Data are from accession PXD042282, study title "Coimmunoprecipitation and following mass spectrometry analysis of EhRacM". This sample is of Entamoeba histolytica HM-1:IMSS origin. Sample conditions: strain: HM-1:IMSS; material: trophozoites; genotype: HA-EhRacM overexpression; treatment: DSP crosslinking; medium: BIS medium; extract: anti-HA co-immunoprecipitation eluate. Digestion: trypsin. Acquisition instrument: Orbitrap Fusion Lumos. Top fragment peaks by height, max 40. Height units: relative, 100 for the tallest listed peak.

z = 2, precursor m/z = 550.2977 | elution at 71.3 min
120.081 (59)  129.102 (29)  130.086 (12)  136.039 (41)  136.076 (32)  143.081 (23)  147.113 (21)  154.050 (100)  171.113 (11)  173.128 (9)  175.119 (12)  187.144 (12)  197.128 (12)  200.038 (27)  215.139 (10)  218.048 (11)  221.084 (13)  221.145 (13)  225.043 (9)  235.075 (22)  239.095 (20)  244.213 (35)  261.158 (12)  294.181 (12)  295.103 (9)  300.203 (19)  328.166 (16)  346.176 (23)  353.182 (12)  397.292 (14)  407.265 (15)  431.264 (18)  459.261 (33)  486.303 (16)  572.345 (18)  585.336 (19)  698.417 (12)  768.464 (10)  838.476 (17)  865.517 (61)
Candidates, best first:
1. SM[Oxidation]PTFILFK (0.99)
Molecular formula: C53H82N10O13S; Calculated mass: 1098.5784 Da; Matched intensity: 38%; Backbone bonds with an ion: 5 of 8; From protein: Thioredoxin, putative (EHI_042900, C4M658); Position in protein: 72-80; Observed mass: 1098.581 Da; Stretches of unproven order: S1-M2, T4-I6
Marked peaks: 120.081 = immonium F, 129.102 = y1-H2O, 130.086 = y1-NH3, 147.113 = y1, 235.075 = b2, 294.181 = y2, 328.166 = internal-PTF-H2O, 346.176 = internal-PTF, 407.265 = y3, 459.261 = internal-PTFI, 572.345 = internal-PTFIL, 768.464 = y6, 865.517 = y7